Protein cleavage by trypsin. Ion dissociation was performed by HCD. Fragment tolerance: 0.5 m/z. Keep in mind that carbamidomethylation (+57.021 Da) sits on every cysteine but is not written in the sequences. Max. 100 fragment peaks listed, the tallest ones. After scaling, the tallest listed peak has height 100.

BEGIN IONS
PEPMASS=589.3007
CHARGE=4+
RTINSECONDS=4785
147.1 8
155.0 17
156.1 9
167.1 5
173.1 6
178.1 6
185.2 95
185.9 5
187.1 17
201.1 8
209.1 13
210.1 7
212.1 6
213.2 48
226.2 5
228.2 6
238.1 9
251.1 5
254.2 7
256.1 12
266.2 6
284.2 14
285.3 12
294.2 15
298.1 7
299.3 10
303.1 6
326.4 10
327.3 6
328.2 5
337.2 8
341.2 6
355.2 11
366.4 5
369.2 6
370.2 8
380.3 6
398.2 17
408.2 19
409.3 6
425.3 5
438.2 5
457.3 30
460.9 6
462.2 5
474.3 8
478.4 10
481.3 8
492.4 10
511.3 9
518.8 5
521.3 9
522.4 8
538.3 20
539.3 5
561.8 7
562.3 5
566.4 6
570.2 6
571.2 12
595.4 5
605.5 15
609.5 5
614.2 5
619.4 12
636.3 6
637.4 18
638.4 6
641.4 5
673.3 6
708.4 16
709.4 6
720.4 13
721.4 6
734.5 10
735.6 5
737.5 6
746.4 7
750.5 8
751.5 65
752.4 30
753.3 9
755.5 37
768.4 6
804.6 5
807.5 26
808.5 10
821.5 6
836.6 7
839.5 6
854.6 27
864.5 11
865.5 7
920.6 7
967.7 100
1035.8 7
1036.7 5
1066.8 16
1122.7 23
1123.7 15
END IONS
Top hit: unidentified
Measured neutral mass: 2353.174 Da